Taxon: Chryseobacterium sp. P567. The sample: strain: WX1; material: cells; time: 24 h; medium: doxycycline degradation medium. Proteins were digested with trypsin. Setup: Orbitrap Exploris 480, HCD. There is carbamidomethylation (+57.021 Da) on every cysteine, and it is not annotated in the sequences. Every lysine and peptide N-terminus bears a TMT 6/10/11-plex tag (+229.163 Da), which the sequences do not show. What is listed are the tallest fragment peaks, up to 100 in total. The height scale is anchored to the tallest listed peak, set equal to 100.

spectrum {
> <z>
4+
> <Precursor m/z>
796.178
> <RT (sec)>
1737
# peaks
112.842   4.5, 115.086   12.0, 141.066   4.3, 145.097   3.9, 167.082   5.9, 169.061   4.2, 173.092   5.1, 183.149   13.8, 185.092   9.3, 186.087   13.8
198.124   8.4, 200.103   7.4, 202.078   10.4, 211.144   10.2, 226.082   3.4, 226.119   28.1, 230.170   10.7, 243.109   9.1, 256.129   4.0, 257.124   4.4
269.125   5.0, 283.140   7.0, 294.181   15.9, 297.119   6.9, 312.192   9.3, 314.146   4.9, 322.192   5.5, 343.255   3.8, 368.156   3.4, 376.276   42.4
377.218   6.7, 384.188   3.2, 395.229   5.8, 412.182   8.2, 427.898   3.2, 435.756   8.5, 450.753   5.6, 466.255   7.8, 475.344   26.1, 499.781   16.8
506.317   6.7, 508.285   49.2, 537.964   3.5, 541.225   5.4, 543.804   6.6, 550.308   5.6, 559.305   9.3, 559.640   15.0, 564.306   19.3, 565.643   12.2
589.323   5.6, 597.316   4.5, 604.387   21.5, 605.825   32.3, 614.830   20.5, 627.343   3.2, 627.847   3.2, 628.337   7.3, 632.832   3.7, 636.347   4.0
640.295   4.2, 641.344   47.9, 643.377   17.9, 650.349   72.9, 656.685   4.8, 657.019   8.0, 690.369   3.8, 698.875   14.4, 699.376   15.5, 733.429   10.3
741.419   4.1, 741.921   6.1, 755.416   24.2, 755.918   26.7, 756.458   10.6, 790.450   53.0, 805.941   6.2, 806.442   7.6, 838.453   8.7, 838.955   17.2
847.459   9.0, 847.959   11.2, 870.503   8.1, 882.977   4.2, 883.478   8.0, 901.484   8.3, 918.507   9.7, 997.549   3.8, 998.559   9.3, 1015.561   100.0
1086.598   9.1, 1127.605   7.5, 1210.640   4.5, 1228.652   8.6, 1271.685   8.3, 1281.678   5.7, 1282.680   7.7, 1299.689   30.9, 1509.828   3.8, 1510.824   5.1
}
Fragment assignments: 167.082 [internal SP-H2O] | 183.149 [internal PI-CO] | 185.092 [internal SP] | 186.087 [internal QG] | 198.124 [internal PQ-CO] | 200.103 [internal AQ] | 211.144 [internal PI] | 226.119 [internal PQ] | 230.170 [intact tag] | 243.109 [internal NQ] | 257.124 [internal AQG] | 283.140 [internal PQG] | 294.181 [y3-NH3++] | 312.192 [internal PIT] | 314.146 [internal AQGG] | 322.192 [b3++] | 343.255 [b1] | 376.276 [y1] | 412.182 [internal PQGE] | 435.756 [b5++] | 450.753 [y6-H2O++] | 475.344 [y2] | 499.781 [b6++] | 506.317 [b2] | 508.285 [y7++] | 541.225 [internal PQGEE] | 543.804 [y8++] | 564.306 [b7++] | 604.387 [y3] | 627.343 [y11-H2O++] | 627.847 [y11-H2O++ M+1] | 636.347 [y11++] | 640.295 [internal PQGEEV] | 643.377 [b3] | 733.429 [y4] | 756.458 [b4] | 790.450 [y5] | 847.459 [b13-H2O++] | 847.959 [b13-NH3++] | 870.503 [b5] | 882.977 [b14-H2O++] | 883.478 [b14-NH3++] | 901.484 [y6-NH3] | 918.507 [y6] | 997.549 [y7-H2O] | 998.559 [b6] | 1015.561 [y7] | 1086.598 [y8] | 1127.605 [b7] | 1271.685 [y11]
Top hit: IYHINQESSPITVAQGGAAPQGEEVK
Confidence in the match: 99%
Modifications: only the fixed ones
Elemental formula: C134[13C]8H227N35[15N]2O45
Calculated mass: 3180.6821 Da
Intensity explained: 56%
Bond coverage: 16 of 25
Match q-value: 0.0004
Protein match: Cytochrome C (EG352_11855, A0AAD0YVY3)